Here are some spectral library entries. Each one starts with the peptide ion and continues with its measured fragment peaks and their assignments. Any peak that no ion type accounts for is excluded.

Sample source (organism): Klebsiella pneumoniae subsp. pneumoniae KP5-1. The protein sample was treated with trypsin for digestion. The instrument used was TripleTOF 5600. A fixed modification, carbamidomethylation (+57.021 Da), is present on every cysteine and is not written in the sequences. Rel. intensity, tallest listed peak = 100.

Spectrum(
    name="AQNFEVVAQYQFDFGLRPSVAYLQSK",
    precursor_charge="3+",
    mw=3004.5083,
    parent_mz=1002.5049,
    peaks=[(200.102,27,"b2"),(262.115,9,"int(NF)"),(297.118,7,"b3-NH3"),(314.144,22,"b3"),(345.167,5,"y3-NH3"),(376.183,5,"int(FEV)"),(391.160,18,"int(NFE)"),(433.215,12,"a4"),(461.214,29,"b4"),(475.278,8,"y4"),(490.227,17,"int(NFEV)"),(573.229,10,"b5-NH3"),(590.258,27,"b5"),(638.352,7,"y5"),(661.324,8,"a6"),(672.297,22,"b6-NH3"),(689.322,32,"b6"),(771.361,10,"b7-NH3"),(788.392,25,"b7"),(842.415,5,"b8-NH3"),(859.437,16,"b8"),(928.493,10,"y16^2"),(928.983,10,"y16^2+i"),(970.472,7,"b9-NH3"),(987.482,11,"b9"),(992.535,14,"y9"),(996.833,9,"p-NH3^3"),(1010.017,32,"y17^2"),(1065.543,6,"y18-NH3^2"),(1074.047,35,"y18^2"),(1109.557,100,"y19^2"),(1148.638,7,"y10"),(1150.557,11,"b10"),(1159.099,82,"y20^2"),(1208.633,40,"y21^2"),(1273.152,50,"y22^2"),(1318.734,10,"y12"),(1346.693,18,"y23^2"),(1395.201,5,"y24-NH3^2"),(1403.708,30,"y24^2"),(1465.818,23,"y13"),(1580.825,5,"y14"),(1727.881,12,"y15"),(2200.078,7,"y19-H2O"),(2398.244,8,"y21-H2O"),(2527.315,8,"y22-H2O"),(2674.414,5,"y23-H2O")]
)
Certainty: very high, 99%